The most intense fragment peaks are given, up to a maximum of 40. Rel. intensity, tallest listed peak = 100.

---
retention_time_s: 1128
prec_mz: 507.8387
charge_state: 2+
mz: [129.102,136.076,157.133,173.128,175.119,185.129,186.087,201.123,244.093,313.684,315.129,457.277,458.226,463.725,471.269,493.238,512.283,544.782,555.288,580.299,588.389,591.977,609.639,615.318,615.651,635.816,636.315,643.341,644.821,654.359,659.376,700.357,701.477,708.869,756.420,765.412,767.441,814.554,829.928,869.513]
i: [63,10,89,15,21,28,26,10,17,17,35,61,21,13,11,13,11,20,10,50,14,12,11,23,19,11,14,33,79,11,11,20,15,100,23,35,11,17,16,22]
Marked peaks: {"175.12": "y1", "588.39": "y5", "701.48": "y6", "814.55": "y7", "201.12": "b2", "173.13": "a2"}
Putative IDs:
1) TVLLKTIAR [90%]
Modifications: none; Elemental formula: C46H87N13O12; Precursor mass error: +3.1 ppm; Matched intensity: 9%; Bonds covered: 4 of 8; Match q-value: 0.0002; From protein: Transcription termination factor Rho (rho, B2UR37); Location: 242-250; Neutral mass: 1013.663 Da; Residues the ladder does not order: T1-V2, K5-A8
Probably mixed in: TKNNPVLIGEPGVGK (3+), giving y5 457.28, b5 555.29, y7 643.34, b6 654.36, b7 767.44, y9 869.51

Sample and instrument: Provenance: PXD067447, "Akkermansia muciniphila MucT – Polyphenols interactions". The sample material stems from Akkermansia muciniphila ATCC BAA-835. Conditions of this sample: strain: MucT (ATCC BAA-835); material: cells; medium: basal medium; treatment: vehicle control; time: 12 h. Protein digestion was performed with trypsin. How were the spectra acquired? On Orbitrap Exploris 480, using HCD.